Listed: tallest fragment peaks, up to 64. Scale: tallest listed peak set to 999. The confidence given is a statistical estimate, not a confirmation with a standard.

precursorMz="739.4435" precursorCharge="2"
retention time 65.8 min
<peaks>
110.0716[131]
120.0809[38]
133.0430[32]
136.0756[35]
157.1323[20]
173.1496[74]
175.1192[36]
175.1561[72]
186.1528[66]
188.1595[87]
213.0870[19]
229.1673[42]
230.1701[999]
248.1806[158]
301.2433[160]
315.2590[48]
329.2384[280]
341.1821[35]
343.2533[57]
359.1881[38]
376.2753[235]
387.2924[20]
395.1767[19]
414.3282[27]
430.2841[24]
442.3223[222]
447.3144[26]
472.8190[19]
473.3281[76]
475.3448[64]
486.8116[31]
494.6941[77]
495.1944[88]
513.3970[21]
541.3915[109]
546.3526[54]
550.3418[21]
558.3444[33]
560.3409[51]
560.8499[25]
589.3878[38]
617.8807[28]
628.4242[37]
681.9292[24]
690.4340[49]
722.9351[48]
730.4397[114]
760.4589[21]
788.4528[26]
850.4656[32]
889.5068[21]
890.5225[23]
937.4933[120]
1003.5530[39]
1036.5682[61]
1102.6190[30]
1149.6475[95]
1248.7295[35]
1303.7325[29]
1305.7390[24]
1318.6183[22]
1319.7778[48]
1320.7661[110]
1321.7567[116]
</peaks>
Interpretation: [+229.1629]-VLVSC[+57.0215]TNVK[+229.1629]
Confidence: secure, 99%
Next best: none
PTMs: a TMT 6/10/11-plex tag on the N-terminus, carbamidomethylation on C5 and a TMT 6/10/11-plex tag on K9; Molecular formula: C59[13C]8H118N14[15N]2O18S; Mass error: -1.0 ppm; Matched intensity: 58%; Backbone bonds with an ion: 8 of 8; From protein: Complement C3 (LOC528040, E1B805); Organism: Bos taurus; Neutral mass: 1476.872 Da; Residues the ladder does not order: none
Identified fragments: 133.0430 immonium C(cam) | 230.1701 tag ion | 301.2433 a_1 | 329.2384 b_1 | 376.2753 y_1 | 414.3282 a_2 | 442.3223 b_2 | 475.3448 y_2 | 513.3970 a_3 | 541.3915 b_3 | 589.3878 y_3 | 628.4242 b_4 | 690.4340 y_4 | 730.4397 precursor-H2O++ | 760.4589 a_5 | 788.4528 b_5 | 850.4656 y_5 | 889.5068 b_6 | 937.4933 y_6 | 1003.5530 b_7 | 1036.5682 y_7 | 1102.6190 b_8 | 1149.6475 y_8

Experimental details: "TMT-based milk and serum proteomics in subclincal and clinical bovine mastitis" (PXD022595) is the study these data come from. The sample is from Bos taurus. The enzyme used for digestion was trypsin. Run on Q Exactive.